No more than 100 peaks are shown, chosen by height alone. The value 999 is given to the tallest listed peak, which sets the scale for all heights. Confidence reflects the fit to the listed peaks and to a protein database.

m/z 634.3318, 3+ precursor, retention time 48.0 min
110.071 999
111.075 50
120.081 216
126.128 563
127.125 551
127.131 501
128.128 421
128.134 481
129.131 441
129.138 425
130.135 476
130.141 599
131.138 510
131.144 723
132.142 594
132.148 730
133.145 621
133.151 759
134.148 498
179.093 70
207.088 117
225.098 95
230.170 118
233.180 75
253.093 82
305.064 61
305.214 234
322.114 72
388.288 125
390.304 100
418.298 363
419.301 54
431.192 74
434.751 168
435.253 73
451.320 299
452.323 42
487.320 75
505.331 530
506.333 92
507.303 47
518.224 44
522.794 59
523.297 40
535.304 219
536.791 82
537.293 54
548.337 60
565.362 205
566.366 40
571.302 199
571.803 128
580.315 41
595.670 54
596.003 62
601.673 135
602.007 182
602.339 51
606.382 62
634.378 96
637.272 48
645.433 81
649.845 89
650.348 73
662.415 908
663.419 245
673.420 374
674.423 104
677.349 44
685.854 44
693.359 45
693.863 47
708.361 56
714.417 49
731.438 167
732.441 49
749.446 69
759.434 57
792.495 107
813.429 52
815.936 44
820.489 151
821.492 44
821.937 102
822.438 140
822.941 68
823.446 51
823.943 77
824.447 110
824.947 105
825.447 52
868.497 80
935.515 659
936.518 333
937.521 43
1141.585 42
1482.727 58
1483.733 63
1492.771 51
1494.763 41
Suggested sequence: (+304.21)-LSPAFDHS(+79.97)PNK(+304.21), probability 0.99
Formula: C70[13C]14H132N17[15N]4O26P | Calculated monoisotopic mass: 1899.9741 Da | Precursor error: -0.3 ppm | Matched intensity: 86% | Bond coverage: 9 of 10 | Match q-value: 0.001 | Neutral mass: 1899.974 Da | Termini: one end was not made by the enzyme
Peaks accounted for:
451.320 y1
565.362 y2
662.415 y3
418.298 b1
505.331 b2
673.420 b4
820.489 b5
935.515 b6
536.791 b7++
548.337 y2-NH3
731.438 y4-H3PO4
868.497 y5-H3PO4
434.751 y5-H3PO4++
649.845 y9-H3PO4++
693.359 y10-H3PO4++
487.320 b2-H2O
1141.585 b8-H3PO4
571.302 b8-H3PO4++
390.304 a1
792.495 a5
601.673 precursor-H3PO4+++
225.098 DH-CO internal
253.093 DH internal
305.064 HS(+79.97) internal
431.192 PAFD internal
110.071 imm(H)
120.081 imm(F)
305.214 intact tag
126.128 tag reporter
127.125 tag reporter
127.131 tag reporter
128.128 tag reporter
128.134 tag reporter
129.131 tag reporter
129.138 tag reporter
130.135 tag reporter
130.141 tag reporter
131.138 tag reporter
131.144 tag reporter
132.142 tag reporter
132.148 tag reporter
133.145 tag reporter
133.151 tag reporter
134.148 tag reporter
111.075 imm(H) iso1
419.301 b1 iso1
435.253 y5-H3PO4++ iso1
452.323 y1 iso1
506.333 b2 iso1
537.293 b7++ iso1
566.366 y2 iso1
571.803 b8-H3PO4++ iso1
602.007 precursor-H3PO4+++ iso1
602.339 precursor-H3PO4+++ iso2
650.348 y9-H3PO4++ iso1
663.419 y3 iso1
674.423 b4 iso1
693.863 y10-H3PO4++ iso1
732.441 y4-H3PO4 iso1
821.492 b5 iso1
936.518 b6 iso1
937.521 b6 iso2

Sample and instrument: The sample material stems from Homo sapiens. Conditions of this sample: strain: HEC-50B; material: cells; time: 12 days culture; extract: phosphopeptides (Fe-NTA enrichment); mixed conditions: wild type and MAPK14 knockout, 2D monolayer and 3D spheroid; fraction: 4. The peptides result from digestion with trypsin. Acquired on Orbitrap Exploris 480 with HCD.